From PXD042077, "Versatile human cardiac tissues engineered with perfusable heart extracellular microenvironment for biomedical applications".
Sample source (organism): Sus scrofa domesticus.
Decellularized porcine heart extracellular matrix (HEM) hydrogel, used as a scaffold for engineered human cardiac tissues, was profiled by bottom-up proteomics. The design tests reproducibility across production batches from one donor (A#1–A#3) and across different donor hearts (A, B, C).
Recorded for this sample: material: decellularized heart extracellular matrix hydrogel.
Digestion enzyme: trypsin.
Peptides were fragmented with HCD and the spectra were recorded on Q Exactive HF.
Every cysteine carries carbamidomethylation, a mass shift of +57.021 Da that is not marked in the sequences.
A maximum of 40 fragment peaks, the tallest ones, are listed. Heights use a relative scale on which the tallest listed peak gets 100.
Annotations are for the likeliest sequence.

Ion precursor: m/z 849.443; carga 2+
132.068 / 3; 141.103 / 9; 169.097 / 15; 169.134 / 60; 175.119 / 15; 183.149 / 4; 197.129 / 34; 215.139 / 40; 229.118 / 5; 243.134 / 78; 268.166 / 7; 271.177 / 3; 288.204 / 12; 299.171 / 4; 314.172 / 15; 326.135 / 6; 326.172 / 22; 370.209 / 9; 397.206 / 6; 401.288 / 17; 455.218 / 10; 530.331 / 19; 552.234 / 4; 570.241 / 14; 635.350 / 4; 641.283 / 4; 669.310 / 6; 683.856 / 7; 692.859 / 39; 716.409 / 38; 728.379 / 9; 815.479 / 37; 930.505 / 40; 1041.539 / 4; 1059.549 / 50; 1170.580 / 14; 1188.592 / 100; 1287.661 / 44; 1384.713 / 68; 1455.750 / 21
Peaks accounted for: 175.12 -> y(1) +R, 288.20 -> y(2) +L, 401.29 -> y(3) +I, 530.33 -> y(4) +E, 716.41 -> y(5) +W, 815.48 -> y(6) +V, 930.51 -> y(7) +D, 1059.55 -> y(8) +E, 1188.59 -> y(9) +E, 1287.66 -> y(10) +V, 1384.71 -> y(11) +P, 692.86 -> y(11)++, 1455.75 -> y(12) +A, 728.38 -> y(12)++, 243.13 -> b(2) +LE, 314.17 -> b(3) +A, 271.18 -> y(2)-NH3, 1041.54 -> y(8)-H2O, 1170.58 -> y(9)-H2O, 683.86 -> y(11)-H2O++, 215.14 -> a(2), 141.10 -> int. AP-CO, 169.10 -> int. AP, 169.13 -> int. PV-CO, 197.13 -> int. PV, 229.12 -> int. VE, 268.17 -> int. APV, 326.17 -> int. PVE, 397.21 -> int. EAPV, 570.24 -> int. PVEED, 669.31 -> int. PVEEDV
Candidates:
* LEAPVEEDVWEILR | 99%
Monoisotopic mass: 1696.8672 Da
Explained intensity: 95%
Bond coverage: 12 of 13
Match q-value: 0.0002
Stretches of unproven order: L1-E2